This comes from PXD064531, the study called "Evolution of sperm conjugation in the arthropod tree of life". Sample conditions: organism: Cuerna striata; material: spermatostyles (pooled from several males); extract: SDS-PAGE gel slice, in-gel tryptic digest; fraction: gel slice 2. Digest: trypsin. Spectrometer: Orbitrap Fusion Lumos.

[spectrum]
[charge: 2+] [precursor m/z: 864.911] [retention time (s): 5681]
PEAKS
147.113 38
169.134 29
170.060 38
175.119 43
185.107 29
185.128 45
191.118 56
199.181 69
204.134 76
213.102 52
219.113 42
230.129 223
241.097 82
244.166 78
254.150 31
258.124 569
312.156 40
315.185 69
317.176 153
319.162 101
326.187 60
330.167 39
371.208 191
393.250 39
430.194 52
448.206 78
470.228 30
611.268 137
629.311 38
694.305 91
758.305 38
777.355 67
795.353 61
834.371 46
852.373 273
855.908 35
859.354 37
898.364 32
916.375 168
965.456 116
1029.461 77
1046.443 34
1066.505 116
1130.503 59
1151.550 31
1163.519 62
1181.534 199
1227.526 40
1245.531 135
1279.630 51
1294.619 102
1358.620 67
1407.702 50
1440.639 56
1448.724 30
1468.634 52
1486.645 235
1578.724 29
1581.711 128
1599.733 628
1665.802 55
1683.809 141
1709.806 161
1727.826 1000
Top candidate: WALIDTLGTM(ox)YEDGK, 0.99
Theoretical neutral mass: 1727.8076 Da | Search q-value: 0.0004 | Source protein: Cytosol aminopeptidase (g.22071, A0A1B6F9Z0) | Position in protein: 498-512 | Observed mass: 1727.807 Da | Termini: one end was not made by the enzyme | Order not fixed by the main ion series: W1-A2
Identified fragments:
147.113 y1
204.134 y2
230.129 a2
258.124 b2
312.156 internal-IDT-H2O
319.162 y3
330.167 internal-IDT
371.208 b3
430.194 y4-H2O
448.206 y4
611.268 y5
694.305 y6-CH4SO
758.305 y6
795.353 y7-CH4SO
852.373 y8-CH4SO
855.908 prec-H2O^2+
859.354 y7
898.364 y8-H2O
916.375 y8
965.456 y9-CH4SO
1029.461 y9
1066.505 y10-CH4SO
1130.503 y10
1181.534 y11-CH4SO
1227.526 y11-H2O
1245.531 y11
1294.619 y12-CH4SO
1358.620 y12
1407.702 y13-CH4SO